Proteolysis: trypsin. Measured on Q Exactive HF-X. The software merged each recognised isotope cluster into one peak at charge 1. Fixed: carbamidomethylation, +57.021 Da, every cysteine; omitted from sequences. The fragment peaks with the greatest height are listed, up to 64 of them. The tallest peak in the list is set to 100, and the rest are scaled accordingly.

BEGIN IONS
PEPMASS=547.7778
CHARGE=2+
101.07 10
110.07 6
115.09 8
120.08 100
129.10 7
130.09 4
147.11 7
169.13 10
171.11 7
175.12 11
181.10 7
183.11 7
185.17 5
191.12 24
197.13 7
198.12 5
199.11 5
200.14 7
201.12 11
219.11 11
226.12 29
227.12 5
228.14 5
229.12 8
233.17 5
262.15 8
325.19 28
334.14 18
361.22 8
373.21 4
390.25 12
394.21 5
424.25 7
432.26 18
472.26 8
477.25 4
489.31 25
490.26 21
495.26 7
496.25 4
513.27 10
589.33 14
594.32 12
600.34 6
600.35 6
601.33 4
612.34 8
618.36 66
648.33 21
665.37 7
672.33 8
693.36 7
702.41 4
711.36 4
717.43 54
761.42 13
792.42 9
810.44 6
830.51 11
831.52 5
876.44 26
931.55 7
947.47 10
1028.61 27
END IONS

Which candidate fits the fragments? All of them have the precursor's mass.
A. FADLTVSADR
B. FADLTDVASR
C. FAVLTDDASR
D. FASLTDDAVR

Answer: B
Series b and y, matched ions: 7 for A, 9 for B, 5 for C and 4 for D.

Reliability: secure, 99%
Explained peaks: 175.12 (y1), 262.15 (y2), 432.26 (y4), 648.33 (y6), 761.42 (y7), 876.44 (y8), 947.47 (y9), 219.11 (b2), 334.14 (b3), 191.12 (a2), 120.08 (F immonium)